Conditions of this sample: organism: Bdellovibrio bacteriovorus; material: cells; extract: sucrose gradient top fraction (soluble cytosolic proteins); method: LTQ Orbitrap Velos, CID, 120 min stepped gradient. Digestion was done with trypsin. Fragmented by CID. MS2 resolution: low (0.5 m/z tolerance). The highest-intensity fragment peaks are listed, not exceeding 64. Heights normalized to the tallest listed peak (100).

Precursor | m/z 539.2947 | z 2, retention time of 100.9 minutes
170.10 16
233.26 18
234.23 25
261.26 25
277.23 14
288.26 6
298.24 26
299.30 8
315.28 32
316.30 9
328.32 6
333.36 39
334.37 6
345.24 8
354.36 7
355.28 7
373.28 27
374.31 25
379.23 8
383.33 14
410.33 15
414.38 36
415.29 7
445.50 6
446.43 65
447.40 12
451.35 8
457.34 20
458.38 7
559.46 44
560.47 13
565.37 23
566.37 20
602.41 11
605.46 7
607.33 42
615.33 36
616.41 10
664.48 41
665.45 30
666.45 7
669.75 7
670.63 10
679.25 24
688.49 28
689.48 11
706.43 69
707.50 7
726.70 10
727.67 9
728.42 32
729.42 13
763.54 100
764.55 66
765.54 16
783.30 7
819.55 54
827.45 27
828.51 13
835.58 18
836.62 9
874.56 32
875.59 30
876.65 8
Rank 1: WQVVNYIR
P(correct): 0.99
Theoretical neutral mass: 1076.5767 Da
Precursor mass error: -1.7 ppm
Bond coverage: 6 of 7
Residues whose order the peaks leave open: I7-R8
Fragment ions: 288.26 -> y2, 298.24 -> b2-17, 315.28 -> b2, 414.38 -> b3, 415.29 -> b3 M+1, 446.43 -> y7^2, 451.35 -> y3, 565.37 -> y4, 664.48 -> y5, 763.54 -> y6